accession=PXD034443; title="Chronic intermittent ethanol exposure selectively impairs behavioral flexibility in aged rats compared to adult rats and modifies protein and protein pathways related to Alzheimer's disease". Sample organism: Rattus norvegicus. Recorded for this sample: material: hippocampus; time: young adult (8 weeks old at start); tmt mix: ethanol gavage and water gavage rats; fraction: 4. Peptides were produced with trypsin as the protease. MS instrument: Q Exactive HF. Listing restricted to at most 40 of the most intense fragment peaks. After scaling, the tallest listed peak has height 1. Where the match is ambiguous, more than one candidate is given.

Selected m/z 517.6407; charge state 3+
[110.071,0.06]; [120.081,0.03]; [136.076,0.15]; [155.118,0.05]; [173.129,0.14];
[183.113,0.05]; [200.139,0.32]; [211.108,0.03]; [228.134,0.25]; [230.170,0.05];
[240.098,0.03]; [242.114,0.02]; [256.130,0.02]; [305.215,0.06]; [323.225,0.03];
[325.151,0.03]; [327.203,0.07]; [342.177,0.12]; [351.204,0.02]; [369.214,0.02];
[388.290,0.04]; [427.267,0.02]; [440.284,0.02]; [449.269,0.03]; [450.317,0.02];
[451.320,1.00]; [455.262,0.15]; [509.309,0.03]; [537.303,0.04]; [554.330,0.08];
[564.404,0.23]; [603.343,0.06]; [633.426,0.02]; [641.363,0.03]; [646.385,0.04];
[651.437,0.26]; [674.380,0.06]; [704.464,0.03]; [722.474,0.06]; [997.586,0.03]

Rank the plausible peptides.
NLNLVSSTASIK[TMTpro] 0.99

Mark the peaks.
451.320 (y1), 200.139 (a2), 651.437 (y3), 228.134 (b2), 564.404 (y2), 455.262 (b4), 342.177 (b3), 554.330 (b5), 327.203 (NLV internal), 722.474 (y4), 305.215 (intact tag), 537.303 (b5-NH3), 704.464 (y4-H2O), 641.363 (b6), 211.108 (b2-NH3), 325.151 (b3-NH3), 997.586 (y7), 440.284 (LNLV internal), 427.267 (a4), 633.426 (y3-H2O)